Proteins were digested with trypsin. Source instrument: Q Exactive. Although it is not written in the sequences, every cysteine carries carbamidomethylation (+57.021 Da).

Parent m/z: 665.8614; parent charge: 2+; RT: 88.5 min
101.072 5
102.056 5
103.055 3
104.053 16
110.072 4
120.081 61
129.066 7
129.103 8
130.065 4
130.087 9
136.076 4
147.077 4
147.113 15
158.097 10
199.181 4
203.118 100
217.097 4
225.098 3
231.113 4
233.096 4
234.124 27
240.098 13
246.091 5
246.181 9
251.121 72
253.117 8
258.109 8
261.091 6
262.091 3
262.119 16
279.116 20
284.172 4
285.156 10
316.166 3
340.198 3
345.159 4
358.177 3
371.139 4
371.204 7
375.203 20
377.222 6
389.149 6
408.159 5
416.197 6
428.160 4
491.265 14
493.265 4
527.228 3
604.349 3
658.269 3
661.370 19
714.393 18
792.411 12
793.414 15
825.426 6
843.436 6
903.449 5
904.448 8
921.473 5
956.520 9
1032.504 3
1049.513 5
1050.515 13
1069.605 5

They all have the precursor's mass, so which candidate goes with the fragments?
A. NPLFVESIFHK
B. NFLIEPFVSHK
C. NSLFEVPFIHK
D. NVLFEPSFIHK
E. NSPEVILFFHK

Candidate B: NFLIEPFVSHK. Matched b and y ions stand at 2 for A, 8 for B, 2 for C, 2 for D and 2 for E.

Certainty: 99%
Peak annotations:
  102.06 Imm-E
  110.07 Imm-H
  120.08 Imm-F
  129.10 y1-H2O
  130.09 y1-NH3
  147.11 y1
  234.12 a2
  262.12 b2
  284.17 y2
  358.18 b3-NH3
  371.20 y3
  375.20 b3
  825.43 y7-H2O
  843.44 y7
  956.52 y8
  1069.61 y9